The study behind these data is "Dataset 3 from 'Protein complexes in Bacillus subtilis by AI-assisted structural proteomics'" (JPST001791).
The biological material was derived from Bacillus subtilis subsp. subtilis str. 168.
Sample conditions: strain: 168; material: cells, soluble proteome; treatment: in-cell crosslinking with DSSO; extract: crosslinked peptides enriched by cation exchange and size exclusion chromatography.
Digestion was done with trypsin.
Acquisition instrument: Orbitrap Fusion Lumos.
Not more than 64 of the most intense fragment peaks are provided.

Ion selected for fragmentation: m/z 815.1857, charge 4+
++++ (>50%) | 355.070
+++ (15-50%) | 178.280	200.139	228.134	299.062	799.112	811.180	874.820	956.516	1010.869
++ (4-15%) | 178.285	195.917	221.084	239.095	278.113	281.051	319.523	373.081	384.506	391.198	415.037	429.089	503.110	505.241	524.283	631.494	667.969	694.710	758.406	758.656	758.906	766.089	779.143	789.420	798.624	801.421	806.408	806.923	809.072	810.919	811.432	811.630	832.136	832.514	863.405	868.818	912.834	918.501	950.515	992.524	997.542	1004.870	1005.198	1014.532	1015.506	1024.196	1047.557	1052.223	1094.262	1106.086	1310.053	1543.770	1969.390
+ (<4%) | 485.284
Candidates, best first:
1) NIYNMQVVTIPTNRPVVRDDRPDLIYR (high, 90%)
Elemental formula: C143H233N43O42S | Calculated monoisotopic mass: 3256.7139 Da | Precursor error: -0.1 ppm | Explained intensity: 40% | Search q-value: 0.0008 | From protein: Protein translocase subunit SecA (secA, P28366) | Protein positions: 383-409 | Observed mass: 3256.714 Da
Labelled peaks:
m/z 200.139: a2+
m/z 228.134: b2+
m/z 391.198: b3+
m/z 505.241: b4+
m/z 524.283: y8++
m/z 694.710: y17+++
m/z 758.406: y25++++
m/z 758.656: y25++++ isotope
m/z 758.906: y25++++ 2nd isotope
m/z 766.089: y19+++
m/z 799.112: y20+++
m/z 832.136: y21+++
m/z 863.405: b7+
m/z 874.820: y22+++
m/z 918.501: y23+++
m/z 956.516: y24+++
m/z 1010.869: y25+++
m/z 1047.557: y8+
m/z 1106.086: b19++